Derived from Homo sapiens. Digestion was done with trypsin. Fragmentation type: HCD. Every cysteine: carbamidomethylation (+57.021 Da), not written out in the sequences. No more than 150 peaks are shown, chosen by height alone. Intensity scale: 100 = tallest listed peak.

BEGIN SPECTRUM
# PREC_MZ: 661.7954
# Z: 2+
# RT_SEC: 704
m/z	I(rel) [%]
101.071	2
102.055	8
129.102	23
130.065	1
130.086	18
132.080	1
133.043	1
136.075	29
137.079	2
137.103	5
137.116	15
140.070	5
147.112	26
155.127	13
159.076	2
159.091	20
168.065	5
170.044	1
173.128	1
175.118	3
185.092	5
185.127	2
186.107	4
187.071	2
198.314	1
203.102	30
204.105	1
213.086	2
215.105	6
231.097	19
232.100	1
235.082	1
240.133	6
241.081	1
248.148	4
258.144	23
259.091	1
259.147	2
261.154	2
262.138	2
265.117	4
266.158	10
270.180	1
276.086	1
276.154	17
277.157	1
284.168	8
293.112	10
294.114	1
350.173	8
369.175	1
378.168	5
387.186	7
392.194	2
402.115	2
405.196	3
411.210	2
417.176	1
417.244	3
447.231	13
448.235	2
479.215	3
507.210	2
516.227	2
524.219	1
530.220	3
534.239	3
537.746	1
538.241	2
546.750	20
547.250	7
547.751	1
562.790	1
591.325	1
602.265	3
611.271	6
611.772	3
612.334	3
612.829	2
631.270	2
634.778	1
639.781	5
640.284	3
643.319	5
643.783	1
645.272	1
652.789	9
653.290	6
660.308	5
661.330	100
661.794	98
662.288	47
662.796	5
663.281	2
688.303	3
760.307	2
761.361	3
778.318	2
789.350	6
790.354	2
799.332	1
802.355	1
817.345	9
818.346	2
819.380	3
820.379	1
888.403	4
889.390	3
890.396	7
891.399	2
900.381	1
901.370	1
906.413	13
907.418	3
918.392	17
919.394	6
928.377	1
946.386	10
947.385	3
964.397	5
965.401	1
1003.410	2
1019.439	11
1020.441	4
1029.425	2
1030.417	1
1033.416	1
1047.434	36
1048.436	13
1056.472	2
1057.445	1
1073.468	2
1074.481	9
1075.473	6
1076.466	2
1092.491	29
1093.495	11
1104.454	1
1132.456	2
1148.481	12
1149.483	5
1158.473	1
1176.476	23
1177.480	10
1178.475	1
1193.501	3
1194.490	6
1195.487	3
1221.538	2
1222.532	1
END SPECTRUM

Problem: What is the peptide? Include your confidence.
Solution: TEWSREEEEK (secure, 99%)

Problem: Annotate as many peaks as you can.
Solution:
- p(2+), 661.794
- b8, 1047.434
- a2, 203.102
- y8, 1092.491
- y1, 147.112
- b9, 1176.476
- y1-18, 129.102
- y2-18, 258.144
- y8(2+), 546.750
- W immonium, 159.091
- b2, 231.097
- y1-17, 130.086
- b7, 918.392
- y2, 276.154
- y7, 906.413
- b8 iso1, 1048.436
- a9, 1148.481
- a8, 1019.439
- y8 iso1, 1093.495
- b9 iso1, 1177.480
- p-18(2+), 652.789
- y8-18, 1074.481
- E immonium, 102.055
- y8(2+) iso1, 547.250
- y3-18, 387.186
- a7, 890.396
- b6, 789.350
- p-18(2+) iso1, 653.290
- y9(2+), 611.271
- b7 iso1, 919.394
- a9 iso1, 1149.483
- a8 iso1, 1020.441
- y7-18, 888.403
- y7 iso1, 907.418
- y3, 405.196
- y4, 534.239
- y9-18(2+), 602.265
- y7-17, 889.390
- y9(2+) iso1, 611.772
- y6, 819.380
- y8-17(2+), 538.241
- a7 iso1, 891.399
- b8-18, 1029.425
- y2-18 iso1, 259.147
- y9, 1221.538
- b6 iso1, 790.354
- y4-18, 516.227
- b2-18, 213.086
- b9-18, 1158.473
- y8-18(2+), 537.746
- b3, 417.176
- y9 iso1, 1222.532
- b7-17, 901.370
- y5-18, 645.272
- b7-18, 900.381
- internal EE-18, 241.081
- b8(2+), 524.219
- internal EE, 259.091
- b2 iso1, 232.100
- b9 iso2, 1178.475
- a2 iso1, 204.105
- y6-17, 802.355
- y2 iso1, 277.157
- y6 iso1, 820.379
- y8(2+) iso2, 547.751

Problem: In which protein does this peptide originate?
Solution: Cell division cycle 5-like protein (CDC5L, Q99459), residues 61 to 70.

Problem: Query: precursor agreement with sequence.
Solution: That is an error of -1.8 ppm, since the calculated m/z is 661.7966.

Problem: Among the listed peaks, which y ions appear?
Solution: y1, y2, y3, y4, y6, y7, y8 and y9.